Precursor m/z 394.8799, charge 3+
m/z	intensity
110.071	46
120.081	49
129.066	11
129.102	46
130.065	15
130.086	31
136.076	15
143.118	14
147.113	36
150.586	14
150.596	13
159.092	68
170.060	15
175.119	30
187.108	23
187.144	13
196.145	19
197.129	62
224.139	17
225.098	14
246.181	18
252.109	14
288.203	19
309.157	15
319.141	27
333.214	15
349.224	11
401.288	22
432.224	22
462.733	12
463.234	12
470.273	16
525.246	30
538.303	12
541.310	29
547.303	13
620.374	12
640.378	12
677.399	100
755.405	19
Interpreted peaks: y1 (147.113); y2 (246.181); y3 (333.214); y4 (470.273); y5 (541.310); y6 (640.378); y7 (755.405); y1-H2O (129.102); y1-NH3 (130.086); y8-NH3²⁺ (462.733); b2-H2O (224.139); b4-H2O (525.246); immonium H (110.071); immonium W (159.092); y8-NH3²⁺ iso1 (463.234)
Peptide: QLWDVAHSVK
Posterior probability: 99%
Modified residues: none
Chemical formula: C54H83N15O15
Matched intensity: 42%
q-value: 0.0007
Source protein: Glycogen [starch] synthase, liver (GYS2, P54840)
Species: Homo sapiens

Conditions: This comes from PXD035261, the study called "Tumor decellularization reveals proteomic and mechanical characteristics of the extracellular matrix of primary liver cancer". In terms of species, the sample is from Homo sapiens. The proteins had been digested by trypsin. Instrument: Orbitrap Fusion Lumos (fragmentation by HCD).